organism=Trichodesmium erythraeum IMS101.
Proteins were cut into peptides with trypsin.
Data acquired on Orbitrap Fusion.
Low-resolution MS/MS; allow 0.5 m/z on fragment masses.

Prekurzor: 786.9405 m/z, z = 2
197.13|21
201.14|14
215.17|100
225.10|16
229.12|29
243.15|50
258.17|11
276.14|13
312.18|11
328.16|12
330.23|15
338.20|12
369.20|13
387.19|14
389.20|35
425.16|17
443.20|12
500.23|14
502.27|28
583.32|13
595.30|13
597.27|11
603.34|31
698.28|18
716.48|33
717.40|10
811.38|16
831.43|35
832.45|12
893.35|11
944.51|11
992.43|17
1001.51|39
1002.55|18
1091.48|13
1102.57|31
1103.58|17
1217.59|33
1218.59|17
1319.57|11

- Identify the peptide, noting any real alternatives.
  ELLDTGLDLTILEK
Certainty: high

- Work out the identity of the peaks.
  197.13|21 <unassigned>
201.14|14 <unassigned>
215.17|100 <a2>
225.10|16 <b2-H2O>
229.12|29 <unassigned>
243.15|50 <b2>
258.17|11 <y2-H2O>
276.14|13 <y2>
312.18|11 <unassigned>
328.16|12 <a3>
330.23|15 <unassigned>
338.20|12 <b3-H2O>
369.20|13 <unassigned>
387.19|14 <unassigned>
389.20|35 <y3>
425.16|17 <unassigned>
443.20|12 <a4>
500.23|14 <unassigned>
502.27|28 <y4>
583.32|13 <unassigned>
595.30|13 <unassigned>
597.27|11 <unassigned>
603.34|31 <y5>
698.28|18 <unassigned>
716.48|33 <y6>
717.40|10 <y6 M+1>
811.38|16 <unassigned>
831.43|35 <y7>
832.45|12 <y7 M+1>
893.35|11 <unassigned>
944.51|11 <y8>
992.43|17 <unassigned>
1001.51|39 <y9>
1002.55|18 <y9 M+1>
1091.48|13 <unassigned>
1102.57|31 <y10>
1103.58|17 <y10 M+1>
1217.59|33 <y11>
1218.59|17 <y11 M+1>
1319.57|11 <unassigned>